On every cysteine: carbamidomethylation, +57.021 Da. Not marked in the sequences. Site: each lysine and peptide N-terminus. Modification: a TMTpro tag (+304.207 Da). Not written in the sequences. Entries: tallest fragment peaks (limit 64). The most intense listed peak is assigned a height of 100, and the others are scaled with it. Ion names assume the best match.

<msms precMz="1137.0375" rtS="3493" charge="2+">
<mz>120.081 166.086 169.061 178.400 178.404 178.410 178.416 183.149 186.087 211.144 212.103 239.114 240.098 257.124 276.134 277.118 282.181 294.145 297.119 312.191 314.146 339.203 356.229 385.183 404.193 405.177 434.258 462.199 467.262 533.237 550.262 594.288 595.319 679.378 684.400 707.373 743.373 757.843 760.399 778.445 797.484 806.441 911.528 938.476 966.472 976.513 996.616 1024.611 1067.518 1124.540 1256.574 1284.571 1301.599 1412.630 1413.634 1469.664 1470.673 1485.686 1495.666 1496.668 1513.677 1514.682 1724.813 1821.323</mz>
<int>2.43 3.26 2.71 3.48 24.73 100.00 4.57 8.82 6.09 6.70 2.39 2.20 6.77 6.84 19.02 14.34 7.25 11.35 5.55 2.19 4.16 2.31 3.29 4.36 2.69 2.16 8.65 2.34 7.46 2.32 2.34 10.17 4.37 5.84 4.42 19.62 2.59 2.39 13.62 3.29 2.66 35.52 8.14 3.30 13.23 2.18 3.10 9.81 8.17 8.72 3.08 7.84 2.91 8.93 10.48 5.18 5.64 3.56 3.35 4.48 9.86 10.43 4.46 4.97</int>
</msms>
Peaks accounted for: 806.44 is b4 | 707.37 is b3 | 276.13 is y2-18 | 277.12 is y2-17 | 760.40 is y7 | 966.47 is b5 | 294.15 is y2 | 1413.63 is b9 isotope | 1514.68 is b10 isotope | 594.29 is b2 | 1513.68 is b10 | 1412.63 is b9 | 1124.54 is b7 | 434.26 is b1 | 1067.52 is b6 | 1284.57 is b8 | 467.26 is internal PLAGQ | 282.18 is internal PLA | 257.12 is internal AGQ | 679.38 is a3 | 1496.67 is b10-18 isotope | 595.32 is internal PLAGQQ | 385.18 is internal AGQQ | 314.15 is internal GQQ | 1485.69 is a10 | 1495.67 is b10-18 | 938.48 is a5 | 778.45 is a4 | 166.09 is y1 | 1256.57 is a8 | 404.19 is y3-18 | 743.37 is y7-17 | 120.08 is F immonium | 462.20 is y4-17 | 550.26 is y5 | 533.24 is y5-17 | 339.20 is internal PLAG | 312.19 is internal TPL | 405.18 is y3-17
Possible sequences:
#1 ECLVCTGCQTPLAGQQF, 99%
PTMs: only the fixed ones
Matched intensity: 56%
Cleavages seen: 13 of 16
Protein: Four and a half LIM domains protein 3 (FHL3, Q13643)
Position in protein: 184-200
Species: Homo sapiens
Termini: one end was not made by the enzyme
Residues whose order the peaks leave open: P11-L12, A13-Q15

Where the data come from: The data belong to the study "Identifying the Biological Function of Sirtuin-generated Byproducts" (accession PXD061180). The sample was taken from Homo sapiens. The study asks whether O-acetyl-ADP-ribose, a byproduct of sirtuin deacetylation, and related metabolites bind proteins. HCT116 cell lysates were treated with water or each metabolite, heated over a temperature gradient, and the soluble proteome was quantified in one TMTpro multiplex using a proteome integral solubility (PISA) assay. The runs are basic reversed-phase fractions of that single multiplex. The sample: strain: HCT116; material: cell lysate; extract: soluble fraction after 48-58 °C heat gradient; multiplexed treatments: water control, O-acetyl-ADP-ribose, ADP-ribose, nicotinamide, NAD, AMP (1 mM each). Digested with trypsin. Spectra were acquired by HCD fragmentation; the instrument was Orbitrap Fusion Lumos.